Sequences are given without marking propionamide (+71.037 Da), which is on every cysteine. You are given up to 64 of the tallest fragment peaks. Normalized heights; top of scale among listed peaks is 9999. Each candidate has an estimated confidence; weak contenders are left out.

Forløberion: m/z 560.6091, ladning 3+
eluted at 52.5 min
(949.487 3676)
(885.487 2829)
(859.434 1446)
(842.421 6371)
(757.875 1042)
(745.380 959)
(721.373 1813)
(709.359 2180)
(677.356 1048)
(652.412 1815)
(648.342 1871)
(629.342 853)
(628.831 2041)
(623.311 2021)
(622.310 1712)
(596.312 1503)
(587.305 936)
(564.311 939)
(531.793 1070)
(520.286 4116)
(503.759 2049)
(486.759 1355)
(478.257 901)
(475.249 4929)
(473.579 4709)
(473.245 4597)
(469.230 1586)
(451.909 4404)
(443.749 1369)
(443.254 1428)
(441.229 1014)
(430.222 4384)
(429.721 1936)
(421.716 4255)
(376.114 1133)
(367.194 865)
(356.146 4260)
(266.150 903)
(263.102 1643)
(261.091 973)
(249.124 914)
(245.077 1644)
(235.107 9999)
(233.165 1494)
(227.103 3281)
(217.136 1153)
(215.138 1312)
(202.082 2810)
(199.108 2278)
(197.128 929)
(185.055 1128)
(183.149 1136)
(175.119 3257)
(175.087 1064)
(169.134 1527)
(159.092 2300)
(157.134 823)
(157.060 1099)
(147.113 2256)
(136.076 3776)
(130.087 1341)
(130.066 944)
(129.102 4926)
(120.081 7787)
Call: DFPEELPGM(ox)KPFTR
How sure: 90%
Formula: C76H114N18O23S
Calculated monoisotopic mass: 1678.8025 Da
Explained intensity: 39%
Backbone bonds with an ion: 6 of 13
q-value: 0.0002
Source protein: Methylmalonyl-CoA mutase, mitochondrial (MMUT, A0A3Q1LHQ2)
Organism: Bos taurus
Measured neutral mass: 1678.805 Da
Order taken from the database: D1-F2, P3-E4, P7-K10, P11-T13
Matched peaks:
175.119	y1 +R
520.286	y4 +PFT
949.487	y8
475.249	y8++
531.793	y9++ +L
596.312	y10++ +E
709.359	y12++ +PE
473.245	y12+++
263.102	b2 +DF
564.311	y10-CH4SO++
587.305	y10-H2O++
677.356	y12-CH4SO++
235.107	a2
356.146	int. PEE
469.230	int. PEEL
120.081	imm(F)
473.579	y12+++ isotope

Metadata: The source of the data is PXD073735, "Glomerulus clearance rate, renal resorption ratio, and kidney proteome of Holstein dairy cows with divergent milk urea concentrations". Organism: Bos taurus. Recorded for this sample: strain: German Holstein; material: kidney cortex and medulla; medium: total mixed ration, 15% crude protein. Peptides were generated by digestion with trypsin. The mass spectrometer was Q Exactive HF.